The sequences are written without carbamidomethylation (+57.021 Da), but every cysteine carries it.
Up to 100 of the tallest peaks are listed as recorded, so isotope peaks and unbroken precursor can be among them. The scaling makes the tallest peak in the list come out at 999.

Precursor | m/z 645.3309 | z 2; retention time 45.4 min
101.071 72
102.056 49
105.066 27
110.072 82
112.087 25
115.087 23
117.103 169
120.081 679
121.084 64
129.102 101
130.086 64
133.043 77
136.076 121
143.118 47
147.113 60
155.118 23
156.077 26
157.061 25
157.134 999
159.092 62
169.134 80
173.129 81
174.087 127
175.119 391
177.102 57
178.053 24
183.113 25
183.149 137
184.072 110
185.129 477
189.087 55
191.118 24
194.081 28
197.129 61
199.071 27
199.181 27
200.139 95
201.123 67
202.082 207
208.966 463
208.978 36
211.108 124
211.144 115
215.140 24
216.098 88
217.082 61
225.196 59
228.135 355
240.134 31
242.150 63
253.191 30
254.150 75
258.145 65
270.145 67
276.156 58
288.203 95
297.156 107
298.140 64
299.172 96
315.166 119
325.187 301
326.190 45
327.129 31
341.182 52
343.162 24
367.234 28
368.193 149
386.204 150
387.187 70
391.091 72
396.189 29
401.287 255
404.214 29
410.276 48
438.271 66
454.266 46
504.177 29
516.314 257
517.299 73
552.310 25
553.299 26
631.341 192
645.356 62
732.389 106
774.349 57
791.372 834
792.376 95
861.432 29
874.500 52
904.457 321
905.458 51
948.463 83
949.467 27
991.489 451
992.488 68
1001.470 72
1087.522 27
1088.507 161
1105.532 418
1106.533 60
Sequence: ALNSLCDDLLR [0.99]
Modifications: only the fixed ones; Elemental formula: C53H92N16O19S; Monoisotopic mass: 1288.6445 Da; Explained intensity: 60%; Bond coverage: 9 of 10; Order not shown by the fragments: A1-L2
Fragment ions: 175.119 [y1] | 288.203 [y2] | 401.287 [y3] | 516.314 [y4] | 631.341 [y5] | 791.372 [y6] | 396.189 [y6^2+] | 904.457 [y7] | 991.489 [y8] | 1105.532 [y9] | 185.129 [b2] | 299.172 [b3] | 386.204 [b4] | 774.349 [b7] | 387.187 [y6-H2O^2+] | 1087.522 [y9-H2O] | 1088.507 [y9-NH3] | 368.193 [b4-H2O] | 157.134 [a2] | 173.129 [SL-CO internal] | 174.087 [NS-CO internal] | 183.113 [SL-H2O internal] | 184.072 [NS-H2O internal] | 200.139 [LN-CO internal] | 201.123 [SL internal] | 202.082 [NS internal] | 228.135 [LN internal] | 297.156 [LNS-H2O internal] | 315.166 [LNS internal] | 391.091 [CDD internal] | 504.177 [LCDD internal] | 112.087 [R-NH3 immonium] | 133.043 [C(cam) immonium] | 792.376 [y6 M+1] | 905.458 [y7 M+1] | 992.488 [y8 M+1] | 1106.533 [y9 M+1]

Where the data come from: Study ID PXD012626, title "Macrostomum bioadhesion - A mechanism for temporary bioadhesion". Sample: Macrostomum lignano. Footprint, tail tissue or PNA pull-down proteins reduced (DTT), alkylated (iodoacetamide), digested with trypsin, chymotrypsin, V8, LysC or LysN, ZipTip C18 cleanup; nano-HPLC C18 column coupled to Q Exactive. Sample conditions: strain: DV1; material: tail tissue; extract: deglycosylated. Proteolysis was carried out with trypsin. The peptide ions were fragmented by HCD; the mass spectrometer was Q Exactive.